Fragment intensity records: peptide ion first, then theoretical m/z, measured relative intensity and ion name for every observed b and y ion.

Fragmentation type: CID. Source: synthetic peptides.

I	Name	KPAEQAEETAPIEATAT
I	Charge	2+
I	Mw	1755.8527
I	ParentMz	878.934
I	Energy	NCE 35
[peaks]
mz 363.187 | ab 1 | assignment y4
mz 426.235 | ab 3 | assignment b4
mz 492.230 | ab 4 | assignment y5
mz 554.293 | ab 2 | assignment b5
mz 605.314 | ab 1 | assignment y6
mz 625.330 | ab 6 | assignment b6
mz 633.322 | ab 3 | assignment b12++
mz 697.844 | ab 10 | assignment b13++
mz 702.367 | ab 48 | assignment y7
mz 733.362 | ab 20 | assignment b14++
mz 754.373 | ab 12 | assignment b7
mz 773.404 | ab 9 | assignment y8
mz 783.886 | ab 36 | assignment b15++
mz 819.404 | ab 34 | assignment b16++
mz 883.416 | ab 4 | assignment b8
mz 984.463 | ab 16 | assignment b9
mz 1003.494 | ab 3 | assignment y10
mz 1055.500 | ab 100 | assignment b10
mz 1132.537 | ab 2 | assignment y11
mz 1265.637 | ab 20 | assignment b12
mz 1394.680 | ab 11 | assignment b13
mz 1465.717 | ab 11 | assignment b14
mz 1566.765 | ab 2 | assignment b15
$$$$

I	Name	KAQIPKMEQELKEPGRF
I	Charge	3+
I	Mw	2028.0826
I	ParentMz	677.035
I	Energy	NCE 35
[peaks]
mz 200.139 | ab 3 | assignment b2
mz 328.198 | ab 1 | assignment b3
mz 367.203 | ab 1 | assignment y6++
mz 379.209 | ab 1 | assignment y3
mz 423.745 | ab 6 | assignment y7++
mz 441.282 | ab 13 | assignment b4
mz 476.262 | ab 42 | assignment y4
mz 527.789 | ab 2 | assignment b9++
mz 538.335 | ab 2 | assignment b5
mz 552.296 | ab 6 | assignment y9++
mz 592.311 | ab 4 | assignment b10++
mz 605.304 | ab 29 | assignment y5
mz 616.817 | ab 8 | assignment y10++
mz 648.853 | ab 6 | assignment b11++
mz 666.430 | ab 3 | assignment b6
mz 682.337 | ab 2 | assignment y11++
mz 712.900 | ab 7 | assignment b12++
mz 733.399 | ab 18 | assignment y6
mz 746.385 | ab 3 | assignment y12++
mz 777.421 | ab 15 | assignment b13++
mz 794.911 | ab 100 | assignment y13++
mz 797.470 | ab 2 | assignment b7
mz 846.483 | ab 10 | assignment y7
mz 851.453 | ab 22 | assignment y14++
mz 915.483 | ab 14 | assignment y15++
mz 926.513 | ab 6 | assignment b8
mz 932.509 | ab 2 | assignment b16++
mz 951.001 | ab 30 | assignment y16++
mz 975.526 | ab 3 | assignment y8
mz 1103.584 | ab 3 | assignment y9
mz 1183.614 | ab 3 | assignment b10
mz 1232.627 | ab 1 | assignment y10
mz 1296.698 | ab 2 | assignment b11
$$$$

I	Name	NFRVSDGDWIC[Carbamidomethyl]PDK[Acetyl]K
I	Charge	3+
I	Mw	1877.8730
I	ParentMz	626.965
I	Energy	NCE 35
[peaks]
mz 216.626 | ab 2 | assignment y3++
mz 265.153 | ab 2 | assignment y4++
mz 317.218 | ab 5 | assignment y2
mz 345.168 | ab 20 | assignment y5++
mz 388.688 | ab 1 | assignment b7++
mz 401.710 | ab 12 | assignment y6++
mz 418.220 | ab 2 | assignment b3
mz 432.245 | ab 2 | assignment y3
mz 446.201 | ab 6 | assignment b8++
mz 494.750 | ab 10 | assignment y7++
mz 517.288 | ab 3 | assignment b4
mz 529.298 | ab 57 | assignment y4
mz 539.241 | ab 35 | assignment b9++
mz 552.263 | ab 5 | assignment y8++
mz 580.774 | ab 3 | assignment y9++
mz 595.783 | ab 72 | assignment b10++
mz 604.320 | ab 4 | assignment b5
mz 675.798 | ab 59 | assignment b11++
mz 681.803 | ab 3 | assignment y11++
mz 689.329 | ab 100 | assignment y5
mz 719.347 | ab 1 | assignment b6
mz 731.338 | ab 2 | assignment y12++
mz 781.838 | ab 3 | assignment b13++
mz 802.413 | ab 23 | assignment y6
mz 809.388 | ab 3 | assignment y13++
mz 866.891 | ab 13 | assignment b14++
mz 891.396 | ab 8 | assignment b8
mz 1077.475 | ab 22 | assignment b9
mz 1190.559 | ab 12 | assignment b10
mz 1350.590 | ab 1 | assignment b11
$$$$